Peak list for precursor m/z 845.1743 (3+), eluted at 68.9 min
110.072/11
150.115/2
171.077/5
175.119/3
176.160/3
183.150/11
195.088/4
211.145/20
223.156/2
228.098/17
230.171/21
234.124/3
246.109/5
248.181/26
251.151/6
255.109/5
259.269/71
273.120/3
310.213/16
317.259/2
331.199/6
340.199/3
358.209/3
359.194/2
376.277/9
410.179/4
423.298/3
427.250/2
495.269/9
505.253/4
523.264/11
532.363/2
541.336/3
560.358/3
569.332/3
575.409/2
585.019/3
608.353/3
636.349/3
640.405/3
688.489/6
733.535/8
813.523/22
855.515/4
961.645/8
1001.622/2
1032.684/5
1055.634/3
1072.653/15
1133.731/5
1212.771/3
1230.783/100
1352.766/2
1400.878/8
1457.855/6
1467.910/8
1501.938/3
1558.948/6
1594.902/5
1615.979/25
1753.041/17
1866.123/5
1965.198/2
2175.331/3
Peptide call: STGLPLVLHGGTGIPTADIK[TMT6plex]K[TMT6plex]
Reliability: 0.99
Mods: a TMT 6/10/11-plex tag on K20 and a TMT 6/10/11-plex tag on K21
Formula: C109[13C]8H199N27[15N]2O32
Theoretical neutral mass: 2532.5045 Da
Cleavages seen: 15 of 20
From protein: Probable fructose-bisphosphate aldolase (fbaA, P13243)
Location: 201-221
Protein's organism: Bacillus subtilis
Precursor neutral mass: 2532.501 Da
Residues the ladder does not order: S1-G3, P5-L6, G13-I14, D18-I19
Interpreted peaks:
mz,ion
376.277,y1 +K[TMT6plex]
733.535,y2 +K[TMT6plex]
961.645,y4 +DI
1032.684,y5 +A
1133.731,y6 +T
1230.783,y7 +P
1400.878,y9 +GI
1501.938,y10 +T
1558.948,y11 +G
1615.979,y12 +G
1753.041,y13 +H
1866.123,y14 +L
1965.198,y15 +V
2175.331,y17 +PL
246.109,b3 +STG
359.194,b4 +L
569.332,b6 +PL
1212.771,y7-H2O
171.077,b2-H2O
228.098,b3-H2O
331.199,a4
541.336,a6
183.150,internal LP-CO
195.088,internal HG
211.145,internal LP
223.156,internal LH-CO
251.151,internal LH
273.120,internal GGTG
310.213,internal PLV
423.298,internal LPLV
560.358,internal PLVLH
855.515,internal PTADIK[TMT6plex]
110.072,Imm-H
230.171,whole tag

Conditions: Biological source: Bacillus subtilis PY79. Sample conditions: strain: PY79; material: mature spores; extract: high pH reversed-phase peptide fraction; fraction: 6. For digestion, trypsin was used. Instrument of acquisition: Orbitrap Fusion.